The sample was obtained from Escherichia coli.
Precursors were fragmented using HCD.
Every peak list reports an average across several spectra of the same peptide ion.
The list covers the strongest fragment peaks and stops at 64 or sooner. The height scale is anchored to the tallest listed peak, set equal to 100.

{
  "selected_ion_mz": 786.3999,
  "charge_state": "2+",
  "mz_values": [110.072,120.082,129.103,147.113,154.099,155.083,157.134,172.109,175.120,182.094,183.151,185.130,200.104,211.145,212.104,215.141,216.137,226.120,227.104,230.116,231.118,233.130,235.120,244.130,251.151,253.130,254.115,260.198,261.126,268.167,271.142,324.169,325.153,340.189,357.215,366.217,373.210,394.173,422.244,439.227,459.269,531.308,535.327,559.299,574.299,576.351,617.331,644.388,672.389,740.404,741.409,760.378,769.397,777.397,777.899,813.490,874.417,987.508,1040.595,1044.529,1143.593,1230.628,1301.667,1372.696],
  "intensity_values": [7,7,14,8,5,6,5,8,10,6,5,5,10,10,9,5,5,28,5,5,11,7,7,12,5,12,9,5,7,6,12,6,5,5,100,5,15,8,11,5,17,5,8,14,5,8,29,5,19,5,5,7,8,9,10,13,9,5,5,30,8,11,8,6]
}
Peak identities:
a2	172.11
y1	175.12
b2-H2O	182.09
b2	200.10
int AAS-H2O	212.10
int SVG-H2O	226.12
int AAS	230.12
int SVG	244.13
b3-H2O	253.13
b3-NH3	254.12
b3	271.14
b4-H2O	324.17
b4-NH3	325.15
int SVGL	357.22
y4	459.27
y5	574.30
y6	760.38
parent-H2O^2	777.40
parent-NH3^2	777.90
y7	874.42
y8	987.51
y9	1044.53
y10	1143.59
y11	1230.63
y12	1301.67
y13	1372.70
Sequences that fit:
1. QAAASVGLNWDGNLR | 0.99
PTMs: none
Formula: C67H106N22O22
Calculated monoisotopic mass: 1570.7852 Da
Order taken from the database: Q1-A2, G12-L14